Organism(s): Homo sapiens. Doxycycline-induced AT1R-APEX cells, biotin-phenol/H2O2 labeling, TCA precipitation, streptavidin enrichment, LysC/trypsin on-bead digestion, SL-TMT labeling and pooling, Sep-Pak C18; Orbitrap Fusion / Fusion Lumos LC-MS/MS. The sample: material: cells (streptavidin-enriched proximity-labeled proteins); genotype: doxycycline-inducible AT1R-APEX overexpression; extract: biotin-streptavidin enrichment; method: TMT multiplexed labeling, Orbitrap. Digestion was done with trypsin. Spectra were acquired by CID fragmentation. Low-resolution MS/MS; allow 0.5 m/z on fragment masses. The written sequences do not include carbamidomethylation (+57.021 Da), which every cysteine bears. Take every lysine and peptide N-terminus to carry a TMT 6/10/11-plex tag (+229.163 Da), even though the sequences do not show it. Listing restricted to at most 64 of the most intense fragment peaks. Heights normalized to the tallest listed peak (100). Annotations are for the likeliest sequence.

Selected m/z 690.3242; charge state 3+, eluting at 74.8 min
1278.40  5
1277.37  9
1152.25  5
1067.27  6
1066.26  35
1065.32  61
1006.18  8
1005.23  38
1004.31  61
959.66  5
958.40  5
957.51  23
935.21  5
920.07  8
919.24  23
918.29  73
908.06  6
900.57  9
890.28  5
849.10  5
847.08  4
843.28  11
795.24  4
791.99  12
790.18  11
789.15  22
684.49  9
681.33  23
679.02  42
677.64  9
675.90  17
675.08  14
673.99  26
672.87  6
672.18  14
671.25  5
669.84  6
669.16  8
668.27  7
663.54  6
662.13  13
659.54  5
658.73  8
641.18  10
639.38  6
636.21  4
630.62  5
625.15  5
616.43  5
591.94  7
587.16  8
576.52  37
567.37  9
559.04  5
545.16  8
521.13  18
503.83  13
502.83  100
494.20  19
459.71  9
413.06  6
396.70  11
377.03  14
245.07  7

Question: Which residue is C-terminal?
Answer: H, histidine.

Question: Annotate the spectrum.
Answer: y_4 521.13, y_5 +A 591.94, y_6 +S 679.02, y_7 +L 791.99, y_7(2+) 396.70, y_9 +PD 1004.31, y_9(2+) 502.83, y_10(2+) +F 576.52, y_11(2+) +E 641.18, b_1 +F 377.03, b_3 +PA 545.16, b_4 +E 673.99, b_5 +D 789.15, b_6 +E 918.29, b_7 +F 1065.32, b_9 +PD 1277.37, b_9(2+) 639.38, b_13(2+) 843.28, b_14(2+) +N 900.57, b_15(2+) +N 957.51, y_6-NH3 662.13, b_6(2+) or y_12-H2O(3+) 459.71, p-H2O(3+) 684.49, b_4 M+1 675.08, b_5 M+1 790.18, b_6 M+1 919.24, y_9 M+1 1005.23, b_7 M+1 1066.26, b_9 M+1 1278.40

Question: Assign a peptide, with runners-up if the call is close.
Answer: FPAEDEFPDLSAHNNH [confident]

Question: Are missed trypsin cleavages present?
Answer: There are none.

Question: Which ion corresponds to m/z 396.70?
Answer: The ion observed at m/z 396.70 is y_7(2+). It represents the last 7 residues (LSAHNNH), charge 2+.